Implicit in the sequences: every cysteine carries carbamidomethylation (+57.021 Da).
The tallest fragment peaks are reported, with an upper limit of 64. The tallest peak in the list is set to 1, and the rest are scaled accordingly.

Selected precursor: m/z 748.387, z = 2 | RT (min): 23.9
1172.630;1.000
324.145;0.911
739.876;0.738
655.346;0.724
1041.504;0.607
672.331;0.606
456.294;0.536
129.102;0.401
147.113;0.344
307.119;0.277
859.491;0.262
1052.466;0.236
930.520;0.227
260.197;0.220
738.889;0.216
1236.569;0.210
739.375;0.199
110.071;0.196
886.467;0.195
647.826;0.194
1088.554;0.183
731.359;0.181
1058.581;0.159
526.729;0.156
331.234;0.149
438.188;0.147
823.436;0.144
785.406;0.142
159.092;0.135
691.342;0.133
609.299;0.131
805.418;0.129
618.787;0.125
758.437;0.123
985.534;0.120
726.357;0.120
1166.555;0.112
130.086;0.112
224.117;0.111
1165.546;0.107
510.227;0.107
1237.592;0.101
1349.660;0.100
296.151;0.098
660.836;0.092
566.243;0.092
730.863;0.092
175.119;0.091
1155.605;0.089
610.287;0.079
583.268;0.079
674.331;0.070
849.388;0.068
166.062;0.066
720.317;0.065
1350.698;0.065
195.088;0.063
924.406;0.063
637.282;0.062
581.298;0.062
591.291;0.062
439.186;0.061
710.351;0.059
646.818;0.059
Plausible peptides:
1. WHNQATGEQIAIK (almost certain)
Chemical formula: C66H102N20O20; Theoretical neutral mass: 1494.7579 Da; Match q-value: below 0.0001; Protein: Inhibitor of nuclear factor kappa-B kinase subunit beta (Ikbkb, O88351); Position in protein: 32-44; Species: Mus musculus; Precursor neutral mass: 1494.759 Da
Assigned peaks: y1 147.113, y2 260.197, y3 331.234, y7 758.437, y8 859.491, y9 930.520, y10 1058.581, y11 1172.630, y12(2+) 655.346, b2 324.145, b3 438.188, b4 566.243, b5 637.282, b8 924.406, b9 1052.466, b9(2+) 526.729, b10 1165.546, b10(2+) 583.268, b11 1236.569, b11(2+) 618.787, b12 1349.660, y1-18 129.102, y1-17 130.086, y11-17 1155.605, b6-18 720.317, b11-17(2+) 610.287, a2 296.151, prec-18(2+) 739.375, prec-17(2+) 739.876, Imm-H 110.071, Imm-W 159.092, b10 iso1 1166.555

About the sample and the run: Organism(s): Mus musculus. Experimental condition: material: primary myoblasts; genotype: floxed control (Tnf flox); time: 2 days differentiation; extract: cytoplasmic protein fraction. Digestion protease: trypsin. Acquisition: HCD on Orbitrap Exploris 480.